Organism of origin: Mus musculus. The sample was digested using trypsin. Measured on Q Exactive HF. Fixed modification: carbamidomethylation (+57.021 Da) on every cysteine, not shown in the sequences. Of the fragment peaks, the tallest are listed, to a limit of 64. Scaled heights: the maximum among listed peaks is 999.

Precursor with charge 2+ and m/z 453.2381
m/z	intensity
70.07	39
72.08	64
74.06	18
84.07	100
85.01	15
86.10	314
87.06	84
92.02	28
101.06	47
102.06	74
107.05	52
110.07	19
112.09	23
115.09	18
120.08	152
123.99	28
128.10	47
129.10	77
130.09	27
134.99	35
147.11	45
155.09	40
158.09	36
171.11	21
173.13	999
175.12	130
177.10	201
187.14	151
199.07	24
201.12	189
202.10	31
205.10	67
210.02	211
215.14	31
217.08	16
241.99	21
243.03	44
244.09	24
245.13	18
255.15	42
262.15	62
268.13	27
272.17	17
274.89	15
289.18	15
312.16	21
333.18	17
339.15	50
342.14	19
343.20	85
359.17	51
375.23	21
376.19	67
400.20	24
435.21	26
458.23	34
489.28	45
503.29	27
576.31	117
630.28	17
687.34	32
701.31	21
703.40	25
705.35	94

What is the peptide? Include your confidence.
SLESINSR
ID confidence: 0.99

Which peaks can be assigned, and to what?
86.10 imm(L/I), 102.06 imm(E), 112.09 imm(R-NH3), 158.09 y1-NH3, 173.13 a2, 175.12 y1, 245.13 y2-NH3, 262.15 y2, 359.17 y3-NH3, 376.19 y3, 489.28 y4, 576.31 y5, 687.34 y6-H2O, 705.35 y6

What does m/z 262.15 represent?
The ion observed at m/z 262.15 is y2. It represents the last 2 residues (SR), charge 1+.

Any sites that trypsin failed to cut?
Missed cleavages: none.

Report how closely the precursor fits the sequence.
Compared with the calculated m/z (453.2380), the error amounts to +0.3 ppm.

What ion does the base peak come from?
The ion a2 accounts for m/z 173.13: the first 2 residues (SL), charge 1+, minus CO.